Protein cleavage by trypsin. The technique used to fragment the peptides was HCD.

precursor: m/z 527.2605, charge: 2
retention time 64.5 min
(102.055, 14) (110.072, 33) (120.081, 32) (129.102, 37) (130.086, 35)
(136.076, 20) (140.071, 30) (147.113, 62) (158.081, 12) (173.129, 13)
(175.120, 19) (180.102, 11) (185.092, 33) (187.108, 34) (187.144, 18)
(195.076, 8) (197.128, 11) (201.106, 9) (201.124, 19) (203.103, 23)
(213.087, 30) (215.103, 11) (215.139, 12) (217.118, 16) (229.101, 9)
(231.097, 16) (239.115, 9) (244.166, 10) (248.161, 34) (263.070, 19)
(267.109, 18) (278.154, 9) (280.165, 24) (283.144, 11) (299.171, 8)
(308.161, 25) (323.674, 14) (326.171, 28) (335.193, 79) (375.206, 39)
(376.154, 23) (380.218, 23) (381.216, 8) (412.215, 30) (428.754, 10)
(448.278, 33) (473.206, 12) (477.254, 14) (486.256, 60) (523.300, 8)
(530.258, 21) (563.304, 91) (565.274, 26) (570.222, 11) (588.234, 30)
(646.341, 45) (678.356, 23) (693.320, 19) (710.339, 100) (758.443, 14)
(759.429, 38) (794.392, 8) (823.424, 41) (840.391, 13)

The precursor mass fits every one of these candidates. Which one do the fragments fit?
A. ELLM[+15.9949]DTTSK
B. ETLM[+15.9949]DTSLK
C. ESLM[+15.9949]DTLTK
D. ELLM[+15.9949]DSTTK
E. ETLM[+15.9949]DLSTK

ETLM[+15.9949]DLSTK, choice E. Ion matches (b and y): 2 for A, 7 for B, 2 for C, 2 for D and 9 for E.

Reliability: 0.99
Peaks accounted for:
m/z 102.055: a1
m/z 129.102: y1-18
m/z 130.086: y1-17
m/z 147.113: y1
m/z 173.129: internal-LS-28
m/z 187.144: internal-TL-28
m/z 197.128: internal-TL-18
m/z 201.124: internal-LS
m/z 203.103: a2
m/z 213.087: b2-18
m/z 215.139: internal-TL
m/z 231.097: b2
m/z 248.161: y2
m/z 263.070: internal-M[+15.9949]D
m/z 326.171: b3-18
m/z 335.193: y3
m/z 376.154: internal-LM[+15.9949]D
m/z 380.218: y7-64^2+
m/z 412.215: y7^2+
m/z 448.278: y4
m/z 473.206: b4-18
m/z 563.304: y5
m/z 588.234: b5-18
m/z 646.341: y6-64
m/z 693.320: y6-17
m/z 710.339: y6
m/z 759.429: y7-64
m/z 823.424: y7